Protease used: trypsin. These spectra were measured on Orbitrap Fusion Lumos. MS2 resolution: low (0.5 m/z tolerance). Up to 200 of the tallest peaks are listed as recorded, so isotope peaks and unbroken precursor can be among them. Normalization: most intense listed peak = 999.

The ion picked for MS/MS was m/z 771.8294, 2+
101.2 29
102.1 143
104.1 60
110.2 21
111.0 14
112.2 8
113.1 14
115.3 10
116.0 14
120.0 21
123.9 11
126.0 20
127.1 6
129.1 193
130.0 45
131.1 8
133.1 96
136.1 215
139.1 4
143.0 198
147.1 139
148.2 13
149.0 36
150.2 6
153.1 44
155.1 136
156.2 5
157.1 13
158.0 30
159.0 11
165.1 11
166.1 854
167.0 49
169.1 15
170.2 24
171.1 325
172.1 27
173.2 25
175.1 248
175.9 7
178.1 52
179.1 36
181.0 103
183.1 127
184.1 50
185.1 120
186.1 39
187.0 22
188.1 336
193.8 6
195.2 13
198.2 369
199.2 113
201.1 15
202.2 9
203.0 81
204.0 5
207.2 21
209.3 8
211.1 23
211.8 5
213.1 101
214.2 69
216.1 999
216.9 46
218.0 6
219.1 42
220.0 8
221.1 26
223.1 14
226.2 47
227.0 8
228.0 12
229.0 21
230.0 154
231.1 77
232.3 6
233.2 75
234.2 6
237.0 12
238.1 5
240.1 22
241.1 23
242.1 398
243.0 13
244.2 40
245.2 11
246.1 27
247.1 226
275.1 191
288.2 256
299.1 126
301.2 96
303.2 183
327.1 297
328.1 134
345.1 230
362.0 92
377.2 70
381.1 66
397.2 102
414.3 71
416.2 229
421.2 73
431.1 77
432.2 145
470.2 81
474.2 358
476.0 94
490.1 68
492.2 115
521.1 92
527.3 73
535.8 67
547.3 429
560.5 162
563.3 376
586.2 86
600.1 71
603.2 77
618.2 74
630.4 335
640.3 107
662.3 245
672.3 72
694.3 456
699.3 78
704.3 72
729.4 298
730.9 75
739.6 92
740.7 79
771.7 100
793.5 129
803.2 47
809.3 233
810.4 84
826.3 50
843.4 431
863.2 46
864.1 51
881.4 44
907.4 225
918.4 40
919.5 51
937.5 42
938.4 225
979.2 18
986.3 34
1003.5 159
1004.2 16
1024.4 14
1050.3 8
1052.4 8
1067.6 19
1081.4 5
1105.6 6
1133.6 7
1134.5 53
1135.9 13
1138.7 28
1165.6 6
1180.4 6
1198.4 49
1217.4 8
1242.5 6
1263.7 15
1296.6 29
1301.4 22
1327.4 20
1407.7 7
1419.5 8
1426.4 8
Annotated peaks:
175.1 y(1)
288.2 y(2)
416.2 y(3)
547.3 y(4)
694.3 y(5)
793.5 y(6)
397.2 y(6)++
907.4 y(7)
216.1 b(2)
345.1 b(3)
476.0 b(4)
158.0 y(1)-NH3
198.2 b(2)-H2O
327.1 b(3)-H2O
618.2 b(5)-H2O
188.1 a(2)
104.1 immonium M
Leading candidate: NTEMC(+57.02)NVM(+15.99)MQLR
Posterior probability: 0.65
Competing matches: NTEMC(+57.02)NVMM(+15.99)QLR (confidence 0.35)